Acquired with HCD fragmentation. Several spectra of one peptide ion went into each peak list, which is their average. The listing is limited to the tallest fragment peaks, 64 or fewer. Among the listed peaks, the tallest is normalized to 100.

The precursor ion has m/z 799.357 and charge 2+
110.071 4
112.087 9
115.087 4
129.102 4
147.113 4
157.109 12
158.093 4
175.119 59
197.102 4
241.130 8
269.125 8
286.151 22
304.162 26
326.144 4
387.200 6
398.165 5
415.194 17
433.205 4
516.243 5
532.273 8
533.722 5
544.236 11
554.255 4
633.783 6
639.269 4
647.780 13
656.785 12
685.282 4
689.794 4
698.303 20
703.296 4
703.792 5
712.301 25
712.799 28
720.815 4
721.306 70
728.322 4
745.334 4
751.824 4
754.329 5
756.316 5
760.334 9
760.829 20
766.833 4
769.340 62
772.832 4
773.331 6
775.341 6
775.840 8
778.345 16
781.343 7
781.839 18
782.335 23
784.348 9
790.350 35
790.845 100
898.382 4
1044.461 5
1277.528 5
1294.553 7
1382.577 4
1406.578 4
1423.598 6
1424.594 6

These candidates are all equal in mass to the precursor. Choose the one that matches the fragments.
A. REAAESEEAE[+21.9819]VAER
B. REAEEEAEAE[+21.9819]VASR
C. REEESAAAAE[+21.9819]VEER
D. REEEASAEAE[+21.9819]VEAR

REEESAAAAE[+21.9819]VEER, listed as C. A count of matched b and y ions gives 10 for A, 6 for B, 15 for C and 9 for D.

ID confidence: 99%
What each peak is: 112.087 (imm. R-NH3), 157.109 (y1-H2O), 158.093 (y1-NH3), 175.119 (y1), 269.125 (b2-NH3), 286.151 (b2), 304.162 (y2), 387.200 (a3), 398.165 (b3-NH3), 415.194 (b3), 433.205 (y3), 516.243 (a4), 532.273 (y4), 533.722 (b10²⁺), 544.236 (b4), 639.269 (b12-NH3²⁺), 647.780 (b12²⁺), 656.785 (y12²⁺), 685.282 (b6-NH3), 703.296 (b13-H2O²⁺), 703.792 (b13-NH3²⁺), 712.301 (b13²⁺), 712.799 (y13-NH3²⁺), 721.306 (y13²⁺), 754.329 (y6), 756.316 (b7-NH3), 790.350 (parent-H2O²⁺), 790.845 (parent-NH3²⁺), 1277.528 (b12-NH3), 1294.553 (b12), 1406.578 (b13-NH3), 1423.598 (b13), 1424.594 (b13 M+1)